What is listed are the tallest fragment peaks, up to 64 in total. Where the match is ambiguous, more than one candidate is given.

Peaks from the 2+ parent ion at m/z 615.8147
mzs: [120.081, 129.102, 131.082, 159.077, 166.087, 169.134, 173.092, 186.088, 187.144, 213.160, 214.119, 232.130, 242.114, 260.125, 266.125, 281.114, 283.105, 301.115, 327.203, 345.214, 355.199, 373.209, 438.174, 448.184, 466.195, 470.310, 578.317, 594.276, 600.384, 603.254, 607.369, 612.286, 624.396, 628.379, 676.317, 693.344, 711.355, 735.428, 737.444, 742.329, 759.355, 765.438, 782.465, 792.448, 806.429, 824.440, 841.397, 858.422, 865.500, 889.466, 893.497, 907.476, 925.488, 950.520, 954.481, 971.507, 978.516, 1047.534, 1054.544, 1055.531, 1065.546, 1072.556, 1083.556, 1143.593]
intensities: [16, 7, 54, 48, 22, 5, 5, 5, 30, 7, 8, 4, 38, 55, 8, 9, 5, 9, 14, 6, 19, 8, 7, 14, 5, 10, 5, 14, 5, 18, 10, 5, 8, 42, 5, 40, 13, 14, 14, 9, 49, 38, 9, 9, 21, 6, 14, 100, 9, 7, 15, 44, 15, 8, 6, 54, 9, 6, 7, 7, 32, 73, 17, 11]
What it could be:
1) SATIVRHQGDF: almost certain
Modified residues: none
Molecular formula: C53H83N17O17
Theoretical neutral mass: 1229.6153 Da
Mass error: -0.4 ppm
Matched intensity: 73%
Bonds covered: 10 of 10
From protein: Large ribosomal subunit protein uL2 C-terminal domain-containing protein (mrpl-2, O45110)
Position in protein: 195-205
Neutral mass: 1229.615 Da
Specificity: one end was not made by the enzyme
Matched peaks: 120.081 imm. F; 131.082 a2; 159.077 b2; 166.087 y1; 173.092 internal AT; 186.088 internal QG; 213.160 internal IV; 232.130 a3; 242.114 b3-H2O; 260.125 b3; 266.125 internal HQ; 281.114 y2; 301.115 internal QGD; 345.214 a4; 355.199 b4-H2O; 373.209 b4; 438.174 internal HQGD; 448.184 y4-H2O; 466.195 y4; 470.310 internal TIVR; 600.384 a6; 603.254 y5; 628.379 b6; 737.444 a7; 742.329 y6-NH3; 759.355 y6; 765.438 b7; 841.397 y7-NH3; 858.422 y7; 865.500 a8; 893.497 b8; 950.520 b9; 954.481 y8-NH3; 971.507 y8; 1047.534 b10-H2O; 1054.544 y9-H2O; 1055.531 y9-NH3; 1065.546 b10; 1072.556 y9; 1143.593 y10

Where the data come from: The sample was obtained from Caenorhabditis elegans. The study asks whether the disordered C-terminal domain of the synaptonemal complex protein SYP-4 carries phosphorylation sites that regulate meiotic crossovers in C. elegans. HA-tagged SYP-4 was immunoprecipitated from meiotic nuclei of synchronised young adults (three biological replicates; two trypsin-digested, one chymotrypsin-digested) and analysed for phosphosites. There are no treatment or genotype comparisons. Sample conditions: strain: syp-4::ha(ie29); gfp::cosa-1(meIs8); genotype: HA-tagged SYP-4, GFP-tagged COSA-1; material: meiotic nuclei from germline; time: young adult (48 hours after L1); medium: peptone-enriched nematode growth medium with E. coli OP50; treatment: bait: anti-HA antibody (SYP-4::HA); extract: anti-HA immunoprecipitation, in-gel digestion. Proteins were subjected to digestion with chymotrypsin.